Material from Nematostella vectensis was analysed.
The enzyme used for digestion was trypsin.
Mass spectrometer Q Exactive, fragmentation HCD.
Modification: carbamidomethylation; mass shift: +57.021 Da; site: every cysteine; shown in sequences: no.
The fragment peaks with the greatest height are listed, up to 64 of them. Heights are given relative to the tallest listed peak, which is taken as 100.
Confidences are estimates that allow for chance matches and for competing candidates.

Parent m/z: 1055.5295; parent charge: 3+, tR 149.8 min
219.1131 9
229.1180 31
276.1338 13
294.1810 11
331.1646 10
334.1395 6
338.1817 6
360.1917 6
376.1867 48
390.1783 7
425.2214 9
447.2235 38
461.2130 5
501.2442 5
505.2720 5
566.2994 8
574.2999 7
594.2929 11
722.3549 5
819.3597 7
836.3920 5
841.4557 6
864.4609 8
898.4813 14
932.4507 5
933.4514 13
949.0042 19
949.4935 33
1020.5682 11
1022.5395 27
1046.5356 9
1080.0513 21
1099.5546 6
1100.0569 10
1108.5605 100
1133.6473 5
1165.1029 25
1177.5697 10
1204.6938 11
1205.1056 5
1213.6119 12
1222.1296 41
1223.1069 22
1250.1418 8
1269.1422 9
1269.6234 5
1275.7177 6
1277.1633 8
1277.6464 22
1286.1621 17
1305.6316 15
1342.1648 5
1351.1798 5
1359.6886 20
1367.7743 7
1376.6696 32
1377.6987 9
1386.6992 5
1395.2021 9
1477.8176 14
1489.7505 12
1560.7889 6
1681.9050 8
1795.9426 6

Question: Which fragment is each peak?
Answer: y2+ at 294.18, y3+ at 425.22, y8+ at 864.46, y9+ at 1020.57, y10+ at 1133.65, y11+ at 1204.69, y12+ at 1275.72, y14+ at 1477.82, y16+ at 1681.91, y16++ at 841.46, y17+ at 1795.94, y17++ at 898.48, y18++ at 949.00, y19++ at 1022.54, y20++ at 1080.05, y21++ at 1108.56, y22++ at 1165.10, y23++ at 1222.13, y24++ at 1286.16, y25++ at 1359.69, y26++ at 1395.20, b2+ at 229.12, b3+ at 376.19, b4+ at 447.22, b5+ at 594.29, b6+ at 722.35, b7+ at 836.39, y21-H2O++ at 1099.55, y21-NH3++ at 1100.06, y23-NH3++ at 1213.61, y24-H2O++ at 1277.16, y24-NH3++ at 1277.65, y25-NH3++ at 1351.18, y26-NH3++ at 1386.70, b7-NH3+ at 819.36, b8-NH3+ at 932.45, b24-H2O++ at 1269.62, b25-NH3++ at 1305.63, a5+ at 566.30, internal FA at 219.11, internal FQ at 276.13, internal FQN at 390.18, internal AFQN at 461.21

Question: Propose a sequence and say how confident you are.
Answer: DLFAFQNLGDFTNGFTTAAIRPTGALMFK
Confidence: 0.99

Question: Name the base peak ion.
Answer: Peak at m/z 1108.5605, assigned y21++: the last 21 residues (GDFTNGFTTAAIRPTGALMFK), charge 2+.